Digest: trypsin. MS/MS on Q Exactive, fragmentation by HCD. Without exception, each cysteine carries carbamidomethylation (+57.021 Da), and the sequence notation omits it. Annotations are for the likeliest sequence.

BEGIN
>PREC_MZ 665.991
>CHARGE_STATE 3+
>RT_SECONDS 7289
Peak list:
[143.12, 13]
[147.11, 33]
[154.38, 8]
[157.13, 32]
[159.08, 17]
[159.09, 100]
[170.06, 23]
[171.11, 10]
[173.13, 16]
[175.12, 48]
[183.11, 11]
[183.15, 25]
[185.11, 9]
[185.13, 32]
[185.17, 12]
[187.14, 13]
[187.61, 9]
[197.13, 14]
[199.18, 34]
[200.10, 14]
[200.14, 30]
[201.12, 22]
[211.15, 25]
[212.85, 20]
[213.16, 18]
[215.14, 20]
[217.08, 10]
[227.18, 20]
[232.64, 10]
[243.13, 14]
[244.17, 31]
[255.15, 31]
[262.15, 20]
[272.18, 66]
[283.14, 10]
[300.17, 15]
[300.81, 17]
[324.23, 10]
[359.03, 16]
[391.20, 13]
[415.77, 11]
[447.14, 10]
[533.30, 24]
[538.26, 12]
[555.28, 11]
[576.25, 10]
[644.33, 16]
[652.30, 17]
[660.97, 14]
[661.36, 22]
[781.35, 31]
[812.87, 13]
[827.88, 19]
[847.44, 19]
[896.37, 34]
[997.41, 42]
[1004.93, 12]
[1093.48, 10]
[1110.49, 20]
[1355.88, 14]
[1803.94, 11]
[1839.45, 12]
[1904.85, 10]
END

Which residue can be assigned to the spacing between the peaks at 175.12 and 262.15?
A gap of 87.03 fits serine (S), residue mass 87.03.

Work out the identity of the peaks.
175.12	y1
262.15	y2
391.20	y3
538.26	y4
652.30	y5
781.35	y6
896.37	y7
997.41	y8
1110.49	y9
185.13	b2
644.33	b7
1093.48	y9-NH3
157.13	a2
244.17	a3

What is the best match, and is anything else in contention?
LASASDVLELTDENFESR
Estimated confidence: 0.99

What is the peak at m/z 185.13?
The signal at m/z 185.13 is annotated b2: the first 2 residues (LA), charge 1+.

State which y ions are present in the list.
y1, y2, y3, y4, y5, y6, y7, y8 and y9.

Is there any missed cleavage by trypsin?
No, none.